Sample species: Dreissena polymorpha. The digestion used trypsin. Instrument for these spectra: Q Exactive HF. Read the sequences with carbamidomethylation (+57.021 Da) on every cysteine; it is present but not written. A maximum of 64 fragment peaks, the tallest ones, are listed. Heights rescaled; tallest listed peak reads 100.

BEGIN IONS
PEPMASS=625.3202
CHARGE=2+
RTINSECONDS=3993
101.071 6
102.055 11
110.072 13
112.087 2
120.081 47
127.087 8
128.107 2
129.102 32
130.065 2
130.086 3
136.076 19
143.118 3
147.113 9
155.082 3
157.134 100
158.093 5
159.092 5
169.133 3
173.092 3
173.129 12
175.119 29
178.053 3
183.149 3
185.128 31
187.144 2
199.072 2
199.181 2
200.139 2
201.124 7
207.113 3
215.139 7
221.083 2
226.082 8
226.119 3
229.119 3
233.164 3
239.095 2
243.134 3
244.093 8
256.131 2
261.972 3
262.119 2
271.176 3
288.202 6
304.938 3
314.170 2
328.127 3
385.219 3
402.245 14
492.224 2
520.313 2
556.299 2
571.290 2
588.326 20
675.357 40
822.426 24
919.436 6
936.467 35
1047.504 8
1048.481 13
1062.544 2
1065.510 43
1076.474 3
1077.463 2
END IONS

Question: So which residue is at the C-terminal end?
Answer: Arginine, R.

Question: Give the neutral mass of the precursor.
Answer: 1248.626 Da, which is the difference m/z − 1.00728 multiplied by 2.

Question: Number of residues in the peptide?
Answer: Peptide length = 10 residues.

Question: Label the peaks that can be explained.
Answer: y1 +R = 175.119 | y2 +I = 288.202 | y3 +N = 402.245 | y4 +W = 588.326 | y5 +S = 675.357 | y6 +F = 822.426 | y7 +N = 936.467 | y8 +E = 1065.510 | b2 +AI = 185.128 | b3 +E = 314.170 | y1-NH3 = 158.093 | y2-NH3 = 271.176 | y3-NH3 = 385.219 | y7-NH3 = 919.436 | y8-H2O = 1047.504 | y8-NH3 = 1048.481 | a2 = 157.134 | internal IE-CO = 215.139 | internal EN-H2O = 226.082 | internal IE = 243.134 | internal EN = 244.093 | internal NF = 262.119 | E immonium = 102.055 | R-NH3 immonium = 112.087 | F immonium = 120.081 | W immonium = 159.092

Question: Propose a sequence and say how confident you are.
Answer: {"AIENFSWNIR": "99%"}